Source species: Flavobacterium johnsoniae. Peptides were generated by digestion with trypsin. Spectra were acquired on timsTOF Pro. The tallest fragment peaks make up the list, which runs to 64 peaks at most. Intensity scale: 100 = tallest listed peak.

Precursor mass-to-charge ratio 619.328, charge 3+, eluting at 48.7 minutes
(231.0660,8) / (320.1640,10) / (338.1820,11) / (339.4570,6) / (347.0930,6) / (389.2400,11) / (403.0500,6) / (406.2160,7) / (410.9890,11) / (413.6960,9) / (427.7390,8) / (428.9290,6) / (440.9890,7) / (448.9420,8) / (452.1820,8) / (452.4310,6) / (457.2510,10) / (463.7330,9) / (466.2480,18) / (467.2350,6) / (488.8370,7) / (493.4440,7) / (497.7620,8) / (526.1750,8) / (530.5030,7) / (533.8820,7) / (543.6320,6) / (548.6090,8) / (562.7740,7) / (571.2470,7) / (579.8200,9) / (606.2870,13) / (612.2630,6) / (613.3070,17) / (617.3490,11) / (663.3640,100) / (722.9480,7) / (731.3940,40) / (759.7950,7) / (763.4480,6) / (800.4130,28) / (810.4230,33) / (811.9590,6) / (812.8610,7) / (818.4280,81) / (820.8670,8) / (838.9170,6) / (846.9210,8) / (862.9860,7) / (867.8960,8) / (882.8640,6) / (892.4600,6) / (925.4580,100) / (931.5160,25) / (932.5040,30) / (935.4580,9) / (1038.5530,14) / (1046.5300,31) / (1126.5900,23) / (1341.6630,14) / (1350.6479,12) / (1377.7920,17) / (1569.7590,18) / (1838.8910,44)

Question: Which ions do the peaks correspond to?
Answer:
389.2400	y3
617.3490	y5
731.3940	y6
818.4280	y7
931.5160	y8
1046.5300	y9
467.2350	b3
663.3640	b5
810.4230	b6
925.4580	b7
1038.5530	b8
800.4130	y7-H2O
457.2510	y8-H2O(2+)
1350.6479	b11-H2O
846.9210	b14-NH3(2+)

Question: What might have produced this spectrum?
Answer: YRFPVFDLSNEVLEK
Reliability: 99%

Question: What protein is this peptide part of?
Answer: Coenzyme F390 synthetase-like protein (Fjoh_1040, A5FL48), residues 167 to 181.

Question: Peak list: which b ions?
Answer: b3, b5, b6, b7 and b8.

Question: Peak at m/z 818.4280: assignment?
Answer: The peak at m/z 818.4280 is y7: the last 7 residues (SNEVLEK), charge 1+.